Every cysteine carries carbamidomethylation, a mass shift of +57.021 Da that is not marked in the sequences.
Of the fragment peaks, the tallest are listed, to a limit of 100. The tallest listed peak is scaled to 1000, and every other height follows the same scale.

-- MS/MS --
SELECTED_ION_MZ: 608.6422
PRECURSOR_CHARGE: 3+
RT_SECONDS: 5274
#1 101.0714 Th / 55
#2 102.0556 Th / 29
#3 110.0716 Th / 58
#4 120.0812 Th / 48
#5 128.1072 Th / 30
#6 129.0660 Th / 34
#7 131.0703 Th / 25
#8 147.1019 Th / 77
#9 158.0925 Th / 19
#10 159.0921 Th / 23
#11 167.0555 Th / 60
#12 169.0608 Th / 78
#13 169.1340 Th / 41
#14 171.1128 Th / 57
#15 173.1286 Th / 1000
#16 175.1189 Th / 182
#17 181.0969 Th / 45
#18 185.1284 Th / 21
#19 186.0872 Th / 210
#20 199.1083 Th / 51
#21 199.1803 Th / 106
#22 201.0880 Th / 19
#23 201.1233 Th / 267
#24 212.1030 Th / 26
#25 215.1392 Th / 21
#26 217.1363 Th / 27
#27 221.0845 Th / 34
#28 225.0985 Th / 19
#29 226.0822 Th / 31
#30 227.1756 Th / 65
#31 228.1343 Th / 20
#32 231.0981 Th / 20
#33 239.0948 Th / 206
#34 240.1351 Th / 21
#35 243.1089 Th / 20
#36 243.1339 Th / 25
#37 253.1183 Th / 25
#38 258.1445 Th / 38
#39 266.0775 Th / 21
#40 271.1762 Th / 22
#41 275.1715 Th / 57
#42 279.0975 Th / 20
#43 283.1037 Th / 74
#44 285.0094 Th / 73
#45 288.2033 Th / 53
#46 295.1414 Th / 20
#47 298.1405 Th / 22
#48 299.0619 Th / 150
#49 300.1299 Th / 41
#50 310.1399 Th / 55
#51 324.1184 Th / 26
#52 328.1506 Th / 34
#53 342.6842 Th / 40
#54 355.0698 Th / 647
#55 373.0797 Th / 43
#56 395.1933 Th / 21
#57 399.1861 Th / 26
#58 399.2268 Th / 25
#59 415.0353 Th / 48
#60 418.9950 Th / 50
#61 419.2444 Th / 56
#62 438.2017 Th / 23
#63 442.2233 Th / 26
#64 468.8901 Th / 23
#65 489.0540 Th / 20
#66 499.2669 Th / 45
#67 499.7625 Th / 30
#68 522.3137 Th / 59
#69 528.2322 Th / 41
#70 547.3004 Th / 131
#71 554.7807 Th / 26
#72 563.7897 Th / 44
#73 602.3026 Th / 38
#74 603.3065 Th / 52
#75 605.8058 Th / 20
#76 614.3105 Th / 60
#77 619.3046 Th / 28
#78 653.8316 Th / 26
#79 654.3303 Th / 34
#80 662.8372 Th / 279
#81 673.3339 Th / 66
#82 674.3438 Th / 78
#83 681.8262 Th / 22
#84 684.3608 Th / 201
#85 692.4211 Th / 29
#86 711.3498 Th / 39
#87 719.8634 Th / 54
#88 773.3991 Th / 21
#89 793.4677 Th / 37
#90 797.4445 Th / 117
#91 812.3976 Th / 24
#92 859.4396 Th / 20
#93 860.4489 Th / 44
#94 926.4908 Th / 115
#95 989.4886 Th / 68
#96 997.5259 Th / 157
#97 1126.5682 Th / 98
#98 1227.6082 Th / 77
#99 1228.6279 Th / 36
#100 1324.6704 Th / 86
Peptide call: SLGQNPTEAELHQMIR (0.99)
PTMs: none; Elemental formula: C76H126N24O26S; Calculated mass: 1822.8996 Da; Bond coverage: 14 of 15; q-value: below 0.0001; Precursor neutral mass: 1822.905 Da; Order not shown by the fragments: S1-L2
Ions assigned:
- Imm-Q, 101.0714
- Imm-E, 102.0556
- Imm-H, 110.0716
- y1-NH3, 158.0925
- internal LG, 171.1128
- a2, 173.1286
- y1, 175.1189
- internal PT-H2O, 181.0969
- internal GQ, 186.0872
- internal PT, 199.1083
- internal EA, 201.0880
- b2, 201.1233
- internal NP, 212.1030
- internal EL-CO, 215.1392
- internal TE, 231.0981
- b3-H2O, 240.1351
- internal QN, 243.1089
- internal EL, 243.1339
- b3, 258.1445
- y2-NH3, 271.1762
- y2, 288.2033
- internal GQN, 300.1299
- internal PTE-H2O, 310.1399
- internal PTE, 328.1506
- y5^2, 342.6842
- internal PTEA, 399.1861
- y6^2, 399.2268
- y3, 419.2444
- y8^2, 499.2669
- internal PTEAE, 528.2322
- y4, 547.3004
- y9-H2O^2, 554.7807
- y9^2, 563.7897
- y10^2, 614.3105
- y11-H2O^2, 653.8316
- y11-NH3^2, 654.3303
- y11^2, 662.8372
- y5, 684.3608
- y12-NH3^2, 711.3498
- y12^2, 719.8634
- y6, 797.4445
- y14^2, 812.3976
- y7, 926.4908
- y8, 997.5259
- y9, 1126.5682
- y10, 1227.6082
- y11, 1324.6704

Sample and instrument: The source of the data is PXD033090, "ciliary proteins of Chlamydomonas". Source species: Chlamydomonas reinhardtii. Sample conditions: strain: 21gr (CC-1690, mt+); genotype: wild type; material: cilia. The protease here was trypsin. Instrument: Q Exactive HF, HCD.